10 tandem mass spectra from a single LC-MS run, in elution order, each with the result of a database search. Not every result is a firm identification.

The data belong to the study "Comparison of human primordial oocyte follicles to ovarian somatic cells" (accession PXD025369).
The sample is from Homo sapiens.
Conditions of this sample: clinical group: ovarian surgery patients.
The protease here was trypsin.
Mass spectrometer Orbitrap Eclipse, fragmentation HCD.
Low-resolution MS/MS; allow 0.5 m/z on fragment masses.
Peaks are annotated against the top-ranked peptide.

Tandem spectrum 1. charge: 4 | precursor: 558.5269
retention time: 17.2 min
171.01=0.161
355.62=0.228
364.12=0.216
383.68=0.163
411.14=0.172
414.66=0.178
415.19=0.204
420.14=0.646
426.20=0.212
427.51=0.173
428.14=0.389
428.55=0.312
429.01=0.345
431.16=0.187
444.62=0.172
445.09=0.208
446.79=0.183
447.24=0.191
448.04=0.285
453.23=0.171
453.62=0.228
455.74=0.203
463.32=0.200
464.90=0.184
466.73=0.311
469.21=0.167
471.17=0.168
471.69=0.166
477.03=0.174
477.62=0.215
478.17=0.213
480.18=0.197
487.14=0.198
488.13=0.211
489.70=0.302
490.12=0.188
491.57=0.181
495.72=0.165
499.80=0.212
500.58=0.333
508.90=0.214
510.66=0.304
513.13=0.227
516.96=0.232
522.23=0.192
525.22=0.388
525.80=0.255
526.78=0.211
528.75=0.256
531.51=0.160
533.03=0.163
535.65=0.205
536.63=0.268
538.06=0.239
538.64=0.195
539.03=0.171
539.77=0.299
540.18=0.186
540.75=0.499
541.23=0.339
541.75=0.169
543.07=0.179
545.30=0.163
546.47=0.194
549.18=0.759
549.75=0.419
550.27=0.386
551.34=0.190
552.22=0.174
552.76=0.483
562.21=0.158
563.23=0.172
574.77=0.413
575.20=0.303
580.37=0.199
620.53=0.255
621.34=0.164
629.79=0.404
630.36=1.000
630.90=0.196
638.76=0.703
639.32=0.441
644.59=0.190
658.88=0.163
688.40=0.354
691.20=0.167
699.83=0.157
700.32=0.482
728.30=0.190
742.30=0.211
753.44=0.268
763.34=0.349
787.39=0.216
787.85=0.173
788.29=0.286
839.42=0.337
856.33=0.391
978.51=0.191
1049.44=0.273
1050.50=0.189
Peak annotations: 763.34 -> y7, 978.51 -> y9, 489.70 -> y9 2+, 1049.44 -> y10, 525.22 -> y10 2+, 574.77 -> y11 2+, 638.76 -> y12 2+, 688.40 -> y13 2+, 580.37 -> b5, 856.33 -> b7, 562.21 -> b5-H2O, 563.23 -> b5-NH3, 1050.50 -> y10 isotope
Candidate sequences:
- QHLSNM(ox)EVQVASQSSQRTGK 0.90
Modifications: oxidation on M6 | Precursor error: +1.1 ppm | Intensity explained: 16% | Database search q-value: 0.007 | Protein's organism: Homo sapiens | Precursor neutral mass: 2230.078 Da | Order not shown by the fragments: Q1-N5, M6-E7, S12-Q13, S14-K20

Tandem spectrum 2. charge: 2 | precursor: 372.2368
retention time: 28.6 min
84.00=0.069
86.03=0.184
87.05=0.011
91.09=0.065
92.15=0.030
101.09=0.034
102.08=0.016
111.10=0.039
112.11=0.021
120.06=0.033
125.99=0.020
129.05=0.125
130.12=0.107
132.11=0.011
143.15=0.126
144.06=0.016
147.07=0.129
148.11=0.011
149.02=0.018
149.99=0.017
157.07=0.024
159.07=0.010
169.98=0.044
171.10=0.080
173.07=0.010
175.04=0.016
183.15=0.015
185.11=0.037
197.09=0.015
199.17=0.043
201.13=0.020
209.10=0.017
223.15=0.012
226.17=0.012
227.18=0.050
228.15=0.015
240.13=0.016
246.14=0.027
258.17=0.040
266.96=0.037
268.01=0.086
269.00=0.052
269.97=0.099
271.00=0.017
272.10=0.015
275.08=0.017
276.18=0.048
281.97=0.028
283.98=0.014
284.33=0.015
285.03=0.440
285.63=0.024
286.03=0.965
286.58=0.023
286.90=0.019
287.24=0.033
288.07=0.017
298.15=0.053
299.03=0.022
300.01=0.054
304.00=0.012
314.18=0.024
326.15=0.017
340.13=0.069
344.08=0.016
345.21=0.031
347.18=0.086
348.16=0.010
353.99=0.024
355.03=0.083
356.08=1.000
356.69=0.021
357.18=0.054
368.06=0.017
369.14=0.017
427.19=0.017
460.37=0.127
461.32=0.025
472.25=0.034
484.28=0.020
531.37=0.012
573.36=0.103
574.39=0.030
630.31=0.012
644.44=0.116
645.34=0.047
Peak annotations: 147.07 -> y1, 276.18 -> y2, 347.18 -> y3, 460.37 -> y4, 573.36 -> y5, 644.44 -> y6, 171.10 -> b2, 129.05 -> y1-H2O, 258.17 -> y2-H2O, 143.15 -> a2, 86.03 -> imm L/I, 461.32 -> y4 isotope, 574.39 -> y5 isotope, 645.34 -> y6 isotope
Candidate sequences:
- VAILAEK 0.90
Modifications: none | Precursor error: +0.2 ppm | Intensity explained: 22% | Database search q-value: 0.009 | Precursor neutral mass: 742.459 Da | Order not shown by the fragments: none

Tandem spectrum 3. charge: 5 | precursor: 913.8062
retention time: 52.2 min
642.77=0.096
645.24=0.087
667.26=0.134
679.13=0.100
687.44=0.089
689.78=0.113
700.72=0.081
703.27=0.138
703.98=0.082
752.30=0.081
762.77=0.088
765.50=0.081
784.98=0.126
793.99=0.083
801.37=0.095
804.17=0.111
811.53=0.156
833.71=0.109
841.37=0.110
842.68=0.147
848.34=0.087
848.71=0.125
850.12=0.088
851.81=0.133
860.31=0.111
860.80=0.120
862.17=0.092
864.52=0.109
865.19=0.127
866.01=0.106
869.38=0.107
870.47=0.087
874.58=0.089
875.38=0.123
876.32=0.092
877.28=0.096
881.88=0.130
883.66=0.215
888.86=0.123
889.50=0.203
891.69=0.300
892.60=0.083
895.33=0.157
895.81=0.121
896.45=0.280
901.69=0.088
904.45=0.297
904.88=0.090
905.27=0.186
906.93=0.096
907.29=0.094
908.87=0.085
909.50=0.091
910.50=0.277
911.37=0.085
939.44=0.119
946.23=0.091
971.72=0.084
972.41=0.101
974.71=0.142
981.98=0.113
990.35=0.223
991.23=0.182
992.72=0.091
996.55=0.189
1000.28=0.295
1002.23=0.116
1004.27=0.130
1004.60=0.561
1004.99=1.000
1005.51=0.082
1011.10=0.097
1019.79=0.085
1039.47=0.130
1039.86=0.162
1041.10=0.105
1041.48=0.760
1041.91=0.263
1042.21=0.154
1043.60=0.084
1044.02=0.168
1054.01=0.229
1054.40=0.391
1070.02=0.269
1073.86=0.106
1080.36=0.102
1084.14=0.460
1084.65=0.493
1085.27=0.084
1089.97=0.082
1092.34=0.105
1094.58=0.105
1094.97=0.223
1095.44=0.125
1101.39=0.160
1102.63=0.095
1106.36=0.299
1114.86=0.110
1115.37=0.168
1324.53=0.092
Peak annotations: no assignments
Candidate sequences: unknown
Precursor neutral mass: 4563.995 Da

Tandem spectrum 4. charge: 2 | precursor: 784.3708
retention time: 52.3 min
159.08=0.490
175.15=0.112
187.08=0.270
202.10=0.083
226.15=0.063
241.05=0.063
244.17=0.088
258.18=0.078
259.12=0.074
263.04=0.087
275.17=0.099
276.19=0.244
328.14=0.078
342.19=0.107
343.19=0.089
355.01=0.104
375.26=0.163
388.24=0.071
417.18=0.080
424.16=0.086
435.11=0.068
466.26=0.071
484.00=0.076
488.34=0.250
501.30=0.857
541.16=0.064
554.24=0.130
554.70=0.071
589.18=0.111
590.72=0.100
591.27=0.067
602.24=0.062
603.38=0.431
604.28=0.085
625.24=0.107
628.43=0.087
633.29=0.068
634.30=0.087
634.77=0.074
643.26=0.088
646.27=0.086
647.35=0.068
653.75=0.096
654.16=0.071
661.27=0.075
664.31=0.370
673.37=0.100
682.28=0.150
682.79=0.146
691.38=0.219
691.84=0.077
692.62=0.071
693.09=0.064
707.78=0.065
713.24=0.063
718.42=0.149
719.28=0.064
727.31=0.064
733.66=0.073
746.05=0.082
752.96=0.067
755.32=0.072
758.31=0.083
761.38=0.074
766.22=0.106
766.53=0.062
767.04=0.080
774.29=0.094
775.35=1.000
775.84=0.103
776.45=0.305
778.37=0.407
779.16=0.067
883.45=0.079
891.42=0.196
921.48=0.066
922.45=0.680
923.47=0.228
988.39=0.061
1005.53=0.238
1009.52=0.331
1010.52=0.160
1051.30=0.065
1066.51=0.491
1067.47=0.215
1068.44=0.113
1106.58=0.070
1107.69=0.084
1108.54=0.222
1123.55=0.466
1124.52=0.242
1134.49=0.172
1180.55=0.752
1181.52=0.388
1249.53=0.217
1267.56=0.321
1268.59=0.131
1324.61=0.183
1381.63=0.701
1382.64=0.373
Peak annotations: no assignments
Candidate sequences: no confident match
Precursor neutral mass: 1566.727 Da

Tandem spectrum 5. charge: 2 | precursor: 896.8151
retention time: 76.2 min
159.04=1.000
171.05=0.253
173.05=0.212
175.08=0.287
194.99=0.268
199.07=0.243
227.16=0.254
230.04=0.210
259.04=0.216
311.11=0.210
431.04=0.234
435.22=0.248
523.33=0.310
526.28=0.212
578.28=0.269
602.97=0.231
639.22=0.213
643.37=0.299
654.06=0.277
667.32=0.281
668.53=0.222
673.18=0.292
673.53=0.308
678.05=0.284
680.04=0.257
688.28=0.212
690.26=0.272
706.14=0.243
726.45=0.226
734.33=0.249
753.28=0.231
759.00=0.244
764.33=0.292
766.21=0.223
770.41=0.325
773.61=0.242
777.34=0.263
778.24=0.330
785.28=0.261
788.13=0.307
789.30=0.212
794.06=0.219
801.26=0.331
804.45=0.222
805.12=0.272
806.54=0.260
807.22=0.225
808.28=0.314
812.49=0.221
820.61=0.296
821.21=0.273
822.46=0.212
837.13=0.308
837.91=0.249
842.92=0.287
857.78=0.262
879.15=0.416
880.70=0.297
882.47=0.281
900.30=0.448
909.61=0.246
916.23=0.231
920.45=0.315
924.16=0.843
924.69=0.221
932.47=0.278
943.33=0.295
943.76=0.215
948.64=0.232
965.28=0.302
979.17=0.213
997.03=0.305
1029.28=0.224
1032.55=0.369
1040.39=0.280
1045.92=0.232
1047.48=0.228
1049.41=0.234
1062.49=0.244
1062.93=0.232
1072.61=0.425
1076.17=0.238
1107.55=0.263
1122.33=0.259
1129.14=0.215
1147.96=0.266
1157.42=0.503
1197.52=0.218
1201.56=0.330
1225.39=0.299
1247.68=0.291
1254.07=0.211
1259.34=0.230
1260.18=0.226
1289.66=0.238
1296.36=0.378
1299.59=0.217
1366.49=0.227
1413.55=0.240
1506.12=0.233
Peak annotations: no assignments
Candidate sequences: unknown
Precursor neutral mass: 1791.616 Da

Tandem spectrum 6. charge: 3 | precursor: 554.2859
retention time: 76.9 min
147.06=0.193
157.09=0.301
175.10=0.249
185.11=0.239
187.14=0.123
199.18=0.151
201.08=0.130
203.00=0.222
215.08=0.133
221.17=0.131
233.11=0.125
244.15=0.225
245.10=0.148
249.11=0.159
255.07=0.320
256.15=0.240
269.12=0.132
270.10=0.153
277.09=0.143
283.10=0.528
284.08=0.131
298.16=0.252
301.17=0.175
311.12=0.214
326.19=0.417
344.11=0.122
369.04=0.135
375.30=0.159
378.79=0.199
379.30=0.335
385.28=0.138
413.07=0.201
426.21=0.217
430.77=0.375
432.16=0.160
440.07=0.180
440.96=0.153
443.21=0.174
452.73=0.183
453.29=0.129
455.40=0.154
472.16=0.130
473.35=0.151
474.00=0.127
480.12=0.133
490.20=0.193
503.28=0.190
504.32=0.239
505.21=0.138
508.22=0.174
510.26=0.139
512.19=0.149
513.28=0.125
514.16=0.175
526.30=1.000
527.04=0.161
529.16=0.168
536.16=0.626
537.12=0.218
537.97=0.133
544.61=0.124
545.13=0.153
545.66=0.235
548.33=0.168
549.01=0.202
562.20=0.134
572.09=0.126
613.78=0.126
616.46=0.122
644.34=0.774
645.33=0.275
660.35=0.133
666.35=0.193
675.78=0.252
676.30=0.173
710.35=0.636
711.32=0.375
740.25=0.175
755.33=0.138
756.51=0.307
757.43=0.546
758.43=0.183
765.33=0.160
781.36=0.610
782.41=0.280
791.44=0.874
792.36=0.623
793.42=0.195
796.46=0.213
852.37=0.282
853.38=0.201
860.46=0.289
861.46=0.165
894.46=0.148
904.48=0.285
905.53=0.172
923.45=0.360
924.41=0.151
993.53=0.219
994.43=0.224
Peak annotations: 147.06 -> y1, 503.28 -> y4, 616.46 -> y5, 860.46 -> y7, 430.77 -> y7 2+, 504.32 -> y8 2+, 675.78 -> y11 2+, 311.12 -> b2, 440.07 -> b3, 283.10 -> a2, 861.46 -> y7 isotope
Candidate sequences:
- YFEVDFPM(ox)IVTRK 0.60
- other 0.40
Precursor neutral mass: 1659.836 Da

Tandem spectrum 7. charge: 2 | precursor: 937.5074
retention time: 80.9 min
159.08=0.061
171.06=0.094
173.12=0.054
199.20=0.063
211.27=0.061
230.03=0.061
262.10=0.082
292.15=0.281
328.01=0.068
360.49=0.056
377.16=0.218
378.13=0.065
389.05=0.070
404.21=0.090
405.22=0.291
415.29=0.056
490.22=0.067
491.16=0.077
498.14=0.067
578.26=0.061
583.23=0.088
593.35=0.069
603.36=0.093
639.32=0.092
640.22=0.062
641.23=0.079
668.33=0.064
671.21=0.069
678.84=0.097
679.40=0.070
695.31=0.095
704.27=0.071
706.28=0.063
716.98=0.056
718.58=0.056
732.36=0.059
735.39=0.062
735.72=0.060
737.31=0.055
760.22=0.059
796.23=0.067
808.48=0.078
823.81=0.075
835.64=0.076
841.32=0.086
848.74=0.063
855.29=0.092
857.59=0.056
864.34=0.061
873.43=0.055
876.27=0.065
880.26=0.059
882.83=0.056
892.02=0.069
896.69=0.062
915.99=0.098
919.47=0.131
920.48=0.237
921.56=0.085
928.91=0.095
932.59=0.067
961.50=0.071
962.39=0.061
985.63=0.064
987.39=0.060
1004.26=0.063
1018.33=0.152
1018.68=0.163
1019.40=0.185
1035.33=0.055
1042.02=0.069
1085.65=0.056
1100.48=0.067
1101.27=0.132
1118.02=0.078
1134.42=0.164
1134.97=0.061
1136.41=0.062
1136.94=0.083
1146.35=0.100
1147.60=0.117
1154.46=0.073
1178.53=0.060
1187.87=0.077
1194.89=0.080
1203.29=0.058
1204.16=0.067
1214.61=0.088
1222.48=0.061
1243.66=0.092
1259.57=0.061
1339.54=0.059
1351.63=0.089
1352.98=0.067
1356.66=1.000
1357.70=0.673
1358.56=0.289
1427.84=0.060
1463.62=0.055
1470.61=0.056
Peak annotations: 262.10 -> y2, 593.35 -> y5, 864.34 -> y8, 961.50 -> y9, 1018.68 -> y10, 1146.35 -> y11, 1259.57 -> y12, 1356.66 -> y13, 678.84 -> y13 2+, 292.15 -> b3, 405.22 -> b4, 377.16 -> a4, 490.22 -> a5, 1357.70 -> y13 isotope
Candidate sequences:
- AGYIIPLQGPGLTTTESR 0.98
Modifications: none | Precursor error: +3.1 ppm | Intensity explained: 32% | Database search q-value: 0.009 | Protein's organism: Homo sapiens | Precursor neutral mass: 1873.000 Da | Order not shown by the fragments: A1-Y3, G11-T13, T14-E16, S17-R18

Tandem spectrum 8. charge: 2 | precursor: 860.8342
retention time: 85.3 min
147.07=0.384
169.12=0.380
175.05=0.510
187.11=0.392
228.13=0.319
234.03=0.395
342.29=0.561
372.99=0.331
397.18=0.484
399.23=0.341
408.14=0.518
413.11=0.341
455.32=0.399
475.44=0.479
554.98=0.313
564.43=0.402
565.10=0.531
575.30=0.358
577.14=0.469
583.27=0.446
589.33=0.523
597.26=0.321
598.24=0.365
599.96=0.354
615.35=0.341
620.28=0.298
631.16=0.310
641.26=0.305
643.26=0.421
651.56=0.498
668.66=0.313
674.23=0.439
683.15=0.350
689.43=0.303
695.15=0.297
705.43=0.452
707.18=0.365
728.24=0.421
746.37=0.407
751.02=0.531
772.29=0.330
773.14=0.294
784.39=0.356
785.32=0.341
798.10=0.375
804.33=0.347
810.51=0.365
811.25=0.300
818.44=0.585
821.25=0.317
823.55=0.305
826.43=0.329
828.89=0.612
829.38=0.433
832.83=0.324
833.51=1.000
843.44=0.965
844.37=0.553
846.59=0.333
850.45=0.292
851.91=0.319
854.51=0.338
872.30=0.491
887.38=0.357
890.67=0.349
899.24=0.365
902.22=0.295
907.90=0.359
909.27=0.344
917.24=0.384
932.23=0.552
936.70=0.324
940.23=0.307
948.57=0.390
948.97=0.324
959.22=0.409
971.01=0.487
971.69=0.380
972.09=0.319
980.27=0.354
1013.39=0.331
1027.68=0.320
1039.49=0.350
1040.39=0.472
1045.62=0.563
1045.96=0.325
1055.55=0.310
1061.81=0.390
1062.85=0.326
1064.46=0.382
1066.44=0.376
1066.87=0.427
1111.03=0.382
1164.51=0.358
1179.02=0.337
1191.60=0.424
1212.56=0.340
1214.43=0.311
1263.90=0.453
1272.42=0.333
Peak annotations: no assignments
Candidate sequences: unknown
Precursor neutral mass: 1719.654 Da

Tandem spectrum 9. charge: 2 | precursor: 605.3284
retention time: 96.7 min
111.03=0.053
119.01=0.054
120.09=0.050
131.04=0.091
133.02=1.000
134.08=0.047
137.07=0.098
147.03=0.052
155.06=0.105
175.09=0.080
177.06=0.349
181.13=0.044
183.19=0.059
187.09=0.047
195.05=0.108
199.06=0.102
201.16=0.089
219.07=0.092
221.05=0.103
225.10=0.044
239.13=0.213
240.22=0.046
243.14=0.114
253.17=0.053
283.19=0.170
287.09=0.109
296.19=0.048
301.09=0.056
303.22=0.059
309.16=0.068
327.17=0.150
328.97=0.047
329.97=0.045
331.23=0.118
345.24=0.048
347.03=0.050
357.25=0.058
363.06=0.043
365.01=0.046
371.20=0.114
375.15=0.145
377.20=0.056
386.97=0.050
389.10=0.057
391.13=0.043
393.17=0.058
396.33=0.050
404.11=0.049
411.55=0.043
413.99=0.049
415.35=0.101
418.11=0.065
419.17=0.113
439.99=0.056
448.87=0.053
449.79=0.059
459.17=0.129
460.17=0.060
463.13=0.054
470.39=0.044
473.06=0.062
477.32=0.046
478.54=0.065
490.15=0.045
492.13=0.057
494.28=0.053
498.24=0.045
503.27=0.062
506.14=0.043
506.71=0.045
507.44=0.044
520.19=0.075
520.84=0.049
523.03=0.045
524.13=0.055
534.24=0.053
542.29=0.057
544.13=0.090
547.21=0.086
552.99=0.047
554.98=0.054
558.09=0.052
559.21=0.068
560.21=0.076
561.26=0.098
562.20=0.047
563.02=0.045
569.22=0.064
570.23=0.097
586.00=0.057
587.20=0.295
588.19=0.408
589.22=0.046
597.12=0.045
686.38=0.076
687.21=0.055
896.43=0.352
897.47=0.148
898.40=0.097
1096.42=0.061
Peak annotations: no assignments
Candidate sequences: unassigned
Precursor neutral mass: 1208.642 Da

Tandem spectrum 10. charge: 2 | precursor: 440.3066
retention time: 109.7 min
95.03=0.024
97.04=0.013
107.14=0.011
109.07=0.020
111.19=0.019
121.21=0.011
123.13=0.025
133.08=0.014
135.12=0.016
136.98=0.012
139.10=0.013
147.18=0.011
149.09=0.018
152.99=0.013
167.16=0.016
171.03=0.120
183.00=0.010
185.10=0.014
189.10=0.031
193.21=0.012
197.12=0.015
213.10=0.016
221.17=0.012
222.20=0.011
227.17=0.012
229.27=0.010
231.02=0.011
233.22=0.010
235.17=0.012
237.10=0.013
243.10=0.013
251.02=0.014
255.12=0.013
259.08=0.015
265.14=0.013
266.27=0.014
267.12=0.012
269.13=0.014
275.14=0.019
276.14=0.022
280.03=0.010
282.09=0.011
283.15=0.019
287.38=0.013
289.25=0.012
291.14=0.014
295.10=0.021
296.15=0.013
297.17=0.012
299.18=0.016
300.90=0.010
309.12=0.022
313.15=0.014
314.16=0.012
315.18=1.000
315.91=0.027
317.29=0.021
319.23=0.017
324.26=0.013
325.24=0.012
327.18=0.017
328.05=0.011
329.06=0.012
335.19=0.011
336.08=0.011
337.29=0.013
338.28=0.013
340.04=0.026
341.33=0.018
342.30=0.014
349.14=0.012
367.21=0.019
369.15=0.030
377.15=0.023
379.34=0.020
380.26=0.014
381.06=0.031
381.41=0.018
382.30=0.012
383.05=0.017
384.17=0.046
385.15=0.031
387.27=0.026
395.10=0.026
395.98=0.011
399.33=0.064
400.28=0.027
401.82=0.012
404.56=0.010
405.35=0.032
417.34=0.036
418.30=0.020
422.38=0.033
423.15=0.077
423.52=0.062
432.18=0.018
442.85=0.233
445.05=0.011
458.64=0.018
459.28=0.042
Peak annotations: no assignments
Candidate sequences: unidentified
Precursor neutral mass: 878.599 Da